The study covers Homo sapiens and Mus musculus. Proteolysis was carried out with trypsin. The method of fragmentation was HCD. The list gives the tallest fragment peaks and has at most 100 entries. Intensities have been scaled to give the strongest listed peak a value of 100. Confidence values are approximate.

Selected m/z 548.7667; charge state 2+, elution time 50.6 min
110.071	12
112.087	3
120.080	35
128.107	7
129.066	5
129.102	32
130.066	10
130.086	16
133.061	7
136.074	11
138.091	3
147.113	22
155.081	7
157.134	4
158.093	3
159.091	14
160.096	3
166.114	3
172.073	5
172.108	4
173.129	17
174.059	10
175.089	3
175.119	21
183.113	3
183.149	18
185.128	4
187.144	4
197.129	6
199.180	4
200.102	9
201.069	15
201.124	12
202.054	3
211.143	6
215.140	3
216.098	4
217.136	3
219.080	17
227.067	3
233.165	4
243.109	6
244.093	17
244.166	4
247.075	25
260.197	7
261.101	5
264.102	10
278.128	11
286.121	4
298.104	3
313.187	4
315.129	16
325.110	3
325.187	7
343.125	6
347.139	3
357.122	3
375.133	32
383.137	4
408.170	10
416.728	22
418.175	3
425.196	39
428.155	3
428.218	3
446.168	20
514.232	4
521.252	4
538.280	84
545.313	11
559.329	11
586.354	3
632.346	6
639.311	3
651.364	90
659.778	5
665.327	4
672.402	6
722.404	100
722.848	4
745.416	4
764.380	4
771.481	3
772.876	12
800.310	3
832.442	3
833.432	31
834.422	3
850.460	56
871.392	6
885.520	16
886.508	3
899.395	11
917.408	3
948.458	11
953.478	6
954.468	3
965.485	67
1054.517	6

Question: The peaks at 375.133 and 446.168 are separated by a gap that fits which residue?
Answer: The spacing comes out at 71.035. That corresponds to alanine (A), residue mass 71.037.

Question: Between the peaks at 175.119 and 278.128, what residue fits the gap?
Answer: Measured gap 103.009 versus residue mass 103.009: a match to cysteine (C).

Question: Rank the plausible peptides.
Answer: MDQAIIFCR
Match confidence: confident, 99%
Could also be: none in contention

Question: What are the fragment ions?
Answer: 112.087 imm(R-NH3) | 120.080 imm(F) | 157.134 int AI-CO | 158.093 y1-NH3 | 172.108 int QA-CO | 175.119 y1 | 185.128 int AI | 200.102 int QA | 216.098 int DQ-CO | 219.080 a2 | 244.093 int DQ | 247.075 b2 | 261.101 y2-NH3 | 278.128 y2 | 313.187 int QAI | 315.129 int DQA | 347.139 a3 | 357.122 b3-H2O | 375.133 b3 | 408.170 y3-NH3 | 418.175 a4 | 425.196 y3 | 446.168 b4 | 521.252 y4-NH3 | 538.280 y4 | 651.364 y5 | 722.404 y6 | 833.432 y7-NH3 | 850.460 y7 | 948.458 y8-NH3 | 965.485 y8

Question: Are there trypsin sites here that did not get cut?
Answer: Zero.